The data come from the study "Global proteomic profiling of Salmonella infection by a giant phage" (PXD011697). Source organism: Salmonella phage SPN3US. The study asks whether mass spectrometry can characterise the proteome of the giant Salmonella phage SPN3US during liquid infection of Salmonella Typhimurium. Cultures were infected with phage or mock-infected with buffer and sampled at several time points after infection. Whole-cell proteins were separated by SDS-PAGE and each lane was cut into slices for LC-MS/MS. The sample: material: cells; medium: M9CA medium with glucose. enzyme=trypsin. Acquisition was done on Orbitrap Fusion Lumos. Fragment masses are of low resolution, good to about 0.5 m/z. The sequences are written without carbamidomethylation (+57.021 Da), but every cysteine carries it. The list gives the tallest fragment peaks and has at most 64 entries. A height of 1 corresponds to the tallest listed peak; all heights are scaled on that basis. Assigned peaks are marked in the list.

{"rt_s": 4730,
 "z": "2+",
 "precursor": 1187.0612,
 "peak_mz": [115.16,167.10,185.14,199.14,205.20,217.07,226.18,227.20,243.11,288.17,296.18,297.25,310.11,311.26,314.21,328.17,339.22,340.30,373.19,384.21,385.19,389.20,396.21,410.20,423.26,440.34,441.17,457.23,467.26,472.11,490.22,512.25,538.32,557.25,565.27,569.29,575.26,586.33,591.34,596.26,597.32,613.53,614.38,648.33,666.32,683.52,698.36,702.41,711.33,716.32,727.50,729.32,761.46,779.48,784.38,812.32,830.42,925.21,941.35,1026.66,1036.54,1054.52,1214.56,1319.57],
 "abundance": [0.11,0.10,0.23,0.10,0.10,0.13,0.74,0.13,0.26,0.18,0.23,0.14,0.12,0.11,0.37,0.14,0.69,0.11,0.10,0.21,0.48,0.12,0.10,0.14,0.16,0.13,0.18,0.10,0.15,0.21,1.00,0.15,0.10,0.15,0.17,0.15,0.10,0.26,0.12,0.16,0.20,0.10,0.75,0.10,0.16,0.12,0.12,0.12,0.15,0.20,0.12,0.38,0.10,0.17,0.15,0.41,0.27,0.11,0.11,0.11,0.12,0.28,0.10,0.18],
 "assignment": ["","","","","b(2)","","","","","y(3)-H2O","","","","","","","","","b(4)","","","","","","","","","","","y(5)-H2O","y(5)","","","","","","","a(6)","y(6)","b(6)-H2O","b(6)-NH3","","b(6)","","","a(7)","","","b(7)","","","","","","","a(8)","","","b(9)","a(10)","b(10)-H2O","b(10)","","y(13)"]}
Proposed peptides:
#1 GFAPQLPETLPGTQTEDTPSEAS (probable)
Error: +2.5 ppm
Matched intensity: 35%
Backbone bonds with an ion: 8 of 22
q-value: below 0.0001